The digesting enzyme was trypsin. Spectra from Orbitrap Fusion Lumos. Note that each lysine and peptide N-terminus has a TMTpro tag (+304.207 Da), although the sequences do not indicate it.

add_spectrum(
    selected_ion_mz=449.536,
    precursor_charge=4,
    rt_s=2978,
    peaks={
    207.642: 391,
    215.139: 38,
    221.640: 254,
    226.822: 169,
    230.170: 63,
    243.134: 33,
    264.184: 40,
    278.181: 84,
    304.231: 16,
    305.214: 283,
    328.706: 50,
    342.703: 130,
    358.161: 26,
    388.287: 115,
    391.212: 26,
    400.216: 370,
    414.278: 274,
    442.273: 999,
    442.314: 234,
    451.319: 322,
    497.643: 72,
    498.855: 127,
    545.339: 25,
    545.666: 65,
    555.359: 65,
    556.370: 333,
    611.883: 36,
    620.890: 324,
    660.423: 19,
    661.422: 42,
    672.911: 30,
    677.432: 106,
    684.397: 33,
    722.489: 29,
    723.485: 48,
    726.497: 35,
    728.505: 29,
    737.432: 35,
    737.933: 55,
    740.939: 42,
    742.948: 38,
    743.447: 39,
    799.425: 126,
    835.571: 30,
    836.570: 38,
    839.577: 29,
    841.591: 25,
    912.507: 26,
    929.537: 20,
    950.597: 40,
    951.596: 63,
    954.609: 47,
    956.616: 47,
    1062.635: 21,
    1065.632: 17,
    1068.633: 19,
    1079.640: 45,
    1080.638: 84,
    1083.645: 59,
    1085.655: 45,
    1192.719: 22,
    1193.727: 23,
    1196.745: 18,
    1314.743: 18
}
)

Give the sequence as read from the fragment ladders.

The precursor m/z of 449.536 at charge 4+ translates to a neutral mass of 1794.115 Da.

b ladder as read from the N-terminus, with a proton (1.007) as the base:
b1 442.273: +441.266 = H with the terminal +304.21
b2 555.359: +113.086 = L/I
b3 684.397: +129.038 = E
b4 799.425: +115.028 = D
b5 912.507: +113.082 = L/I
From the final b ion to the whole peptide (MH+ minus water): 864.60 = a gap consistent with K(+304.21) + K(+304.21)

These steps get as far as HLEDL(864.60 Da), leaving the gaps open. L stands for leucine or isoleucine, which have the same mass.

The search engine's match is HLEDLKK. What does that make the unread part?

Gap 864.60 -> K(tmtpro)K(tmtpro) (864.604)
Peptide mass: 1794.119 Da (calculated).

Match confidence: secure
Identified fragments: b1 (442.273), b4++ (400.216), y4++ (556.370), y5++ (620.890), y1 (451.319), intact tag (305.214), a1 (414.278), b1++ (221.640), y2++ (442.314), b3++ (342.703), y3++ (498.855), b4 (799.425), y6++ (677.432), b2++ (278.181), b2 (555.359), internal-DLK (661.422), internal-LE-CO (215.139), y5-H2O++ (611.883), internal-LE (243.134), b3 (684.397), b6++ (672.911), b4-H2O++ (391.212), b5 (912.507), internal-LED (358.161)